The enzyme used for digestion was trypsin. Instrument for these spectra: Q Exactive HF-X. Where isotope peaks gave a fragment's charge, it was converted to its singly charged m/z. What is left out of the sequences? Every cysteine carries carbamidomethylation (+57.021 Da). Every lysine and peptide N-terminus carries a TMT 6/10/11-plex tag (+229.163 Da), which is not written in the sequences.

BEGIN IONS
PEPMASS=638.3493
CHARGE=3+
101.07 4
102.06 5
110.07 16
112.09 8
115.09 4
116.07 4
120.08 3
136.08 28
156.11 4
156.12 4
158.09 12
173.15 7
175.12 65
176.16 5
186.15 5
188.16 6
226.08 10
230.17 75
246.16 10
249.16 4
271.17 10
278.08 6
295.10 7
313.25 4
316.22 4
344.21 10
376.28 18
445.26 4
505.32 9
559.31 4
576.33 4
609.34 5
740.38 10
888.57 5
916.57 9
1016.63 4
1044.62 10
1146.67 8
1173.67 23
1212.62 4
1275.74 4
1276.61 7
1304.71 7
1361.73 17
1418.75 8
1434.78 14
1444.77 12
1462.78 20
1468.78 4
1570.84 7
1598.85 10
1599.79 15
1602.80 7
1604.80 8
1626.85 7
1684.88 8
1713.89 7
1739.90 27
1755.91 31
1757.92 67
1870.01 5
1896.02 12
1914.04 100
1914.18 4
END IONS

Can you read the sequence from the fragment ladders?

Precursor m/z 638.3493, charge 3+, neutral mass 1912.026 Da.

The y ladder begins at 19.018 (water plus a proton) and is read from the C-terminus:
y1 175.12: +156.10 = R
y 609.34: +434.22 = a gap (residues unknown)
y 740.38: +131.04 = M
y 1468.78: +728.40 = a gap (residues unknown)
Intact peptide (MH+) less the final y ion: 444.25 = a gap that fits N + T, or Q + S, after taking off the terminal +229.16 (order open)

From a start of one proton (1.007), the b ions read from the N-terminal end:
b1 344.21: +343.20 = N with the terminal +229.16
b2 445.26: +101.05 = T
b3 559.31: +114.05 = N
b4 916.57: +357.26 = K(+229.16)
b5 1044.62: +128.05 = Q
b6 1173.67: +129.05 = E
b7 1304.71: +131.04 = M
b8 1361.73: +57.02 = G
b9 1462.78: +101.05 = T
Delta (MH+ - H2O - last b): 432.24 = a gap (residues unknown)

From b 1462.78, y 175.12 and the neutral mass: 276.14 = a gap that fits L/I + Y (order open)

Partial sequence: NTNKQEMGT[gap 276.14]R.

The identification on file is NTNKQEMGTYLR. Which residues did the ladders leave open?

The gap of 276.14 is YL, calculated 276.147.
Whole peptide: calculated 1912.024 Da, measured 1912.026.

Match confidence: secure, 99%
Marked peaks:
  101.07 immonium Q
  102.06 immonium E
  112.09 immonium R-NH3
  136.08 immonium Y
  158.09 y1-NH3
  175.12 y1
  230.17 intact tag
  316.22 a1
  344.21 b1
  445.26 b2
  559.31 b3
  609.34 y5
  740.38 y6
  888.57 a4
  916.57 b4
  1016.63 a5
  1044.62 b5
  1173.67 b6
  1304.71 b7
  1361.73 b8
  1434.78 a9
  1444.77 b9-H2O
  1462.78 b9
  1468.78 y10